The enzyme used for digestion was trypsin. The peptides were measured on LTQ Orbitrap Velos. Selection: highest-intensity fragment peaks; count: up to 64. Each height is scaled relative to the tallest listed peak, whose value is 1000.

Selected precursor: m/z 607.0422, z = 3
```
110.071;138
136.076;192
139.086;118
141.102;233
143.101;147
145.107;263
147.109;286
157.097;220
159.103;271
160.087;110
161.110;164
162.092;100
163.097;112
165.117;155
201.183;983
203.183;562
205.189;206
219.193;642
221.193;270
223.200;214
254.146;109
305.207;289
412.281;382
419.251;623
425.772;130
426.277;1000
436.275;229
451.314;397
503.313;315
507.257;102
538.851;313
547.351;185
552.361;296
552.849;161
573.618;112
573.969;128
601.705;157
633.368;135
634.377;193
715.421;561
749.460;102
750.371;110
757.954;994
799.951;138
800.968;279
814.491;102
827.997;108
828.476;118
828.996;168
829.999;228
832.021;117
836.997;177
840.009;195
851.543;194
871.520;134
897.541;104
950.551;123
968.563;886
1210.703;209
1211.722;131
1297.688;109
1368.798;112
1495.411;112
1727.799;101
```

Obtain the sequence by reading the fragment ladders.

The precursor's neutral mass is 1818.105 Da, given m/z 607.0422 and charge 3+.

Reading the y ions from the C-terminus, with water plus a proton (19.018) as the start:
y1 451.314: +432.296 = K(+304.21)
y2 552.361: +101.047 = T
y3 715.421: +163.060 = Y
y4 814.491: +99.070 = V
y5 871.520: +57.029 = G
y6 968.563: +97.043 = P
The gap from the last y ion to the whole peptide (MH+) is 850.55, which corresponds to tentatively K(+304.21) + N, after taking off the terminal +304.21, order unknown

In the b series, reading runs from the N-terminus and begins at a proton (1.007):
b1 419.251: +418.244 = N with the terminal +304.21
b2 851.543: +432.292 = K(+304.21)
b? 1368.798: +517.255 = an unassigned stretch
The gap from the last b ion to the whole peptide (MH+, less water) is 432.30, which corresponds to K(+304.21)

The match is (itraq8)-NK(itraq8)PGVYTK(itraq8) (calculated mass 1818.113 Da).

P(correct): 99%
Ion assignments: 426.28 (b2^2+) | 968.56 (y6) | 419.25 (b1) | 715.42 (y3) | 451.31 (y1) | 503.31 (b4^2+) | 552.36 (y2) | 305.21 (intact tag) | 851.54 (b2) | 634.38 (b6^2+) | 136.08 (immonium Y) | 552.85 (b5^2+) | 871.52 (y5) | 950.55 (y6-18) | 1368.80 (b7) | 254.15 (internal PGV) | 814.49 (y4)